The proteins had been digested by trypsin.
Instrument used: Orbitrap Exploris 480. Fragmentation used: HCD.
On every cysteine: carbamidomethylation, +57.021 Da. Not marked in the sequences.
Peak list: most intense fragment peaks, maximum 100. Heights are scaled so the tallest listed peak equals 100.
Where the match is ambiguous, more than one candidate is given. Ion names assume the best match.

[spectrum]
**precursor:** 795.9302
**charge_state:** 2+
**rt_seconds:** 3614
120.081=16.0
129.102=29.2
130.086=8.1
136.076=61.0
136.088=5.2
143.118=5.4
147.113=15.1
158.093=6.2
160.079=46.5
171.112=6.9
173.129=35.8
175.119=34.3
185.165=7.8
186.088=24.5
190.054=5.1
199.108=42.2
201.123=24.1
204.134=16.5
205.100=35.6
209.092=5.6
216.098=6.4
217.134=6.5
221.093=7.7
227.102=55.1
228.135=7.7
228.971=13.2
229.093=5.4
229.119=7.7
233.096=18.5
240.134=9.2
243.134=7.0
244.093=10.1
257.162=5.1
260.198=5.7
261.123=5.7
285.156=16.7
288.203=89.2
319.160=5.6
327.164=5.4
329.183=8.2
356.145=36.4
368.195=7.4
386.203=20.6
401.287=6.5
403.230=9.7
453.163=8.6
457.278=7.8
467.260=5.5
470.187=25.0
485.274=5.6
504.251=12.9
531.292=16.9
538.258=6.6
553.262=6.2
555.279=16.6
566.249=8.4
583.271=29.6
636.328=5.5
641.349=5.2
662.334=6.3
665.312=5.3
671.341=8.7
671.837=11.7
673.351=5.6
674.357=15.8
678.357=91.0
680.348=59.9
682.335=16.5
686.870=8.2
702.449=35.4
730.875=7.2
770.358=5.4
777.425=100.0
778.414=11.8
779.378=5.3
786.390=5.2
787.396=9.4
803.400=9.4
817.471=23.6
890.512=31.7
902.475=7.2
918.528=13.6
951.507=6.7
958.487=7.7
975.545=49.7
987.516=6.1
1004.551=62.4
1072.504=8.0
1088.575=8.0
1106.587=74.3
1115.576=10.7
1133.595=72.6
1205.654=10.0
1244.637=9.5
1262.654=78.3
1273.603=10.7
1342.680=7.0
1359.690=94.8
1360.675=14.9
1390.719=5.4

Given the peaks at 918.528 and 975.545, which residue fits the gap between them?
Gap 57.017: glycine (G), residue mass 57.021.

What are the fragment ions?
y1-NH3 158.093
a2 173.129
y1 175.119
b2 201.123
internal QGV 285.156
y2 288.203
b3 329.183
b4-H2O 368.195
b4 386.203
y3 401.287
a5 457.278
b5-H2O 467.260
b5 485.274
y13-H2O++ 686.870
y6 702.449
y7 817.471
y8 918.528
y9 975.545
y10-H2O 1088.575
y10 1106.587
y11 1205.654

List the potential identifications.
  SIQGVMGTN[Deamidated]STIILR, probability 0.99

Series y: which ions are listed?
y1, y2, y3, y6, y7, y8, y9, y10 and y11.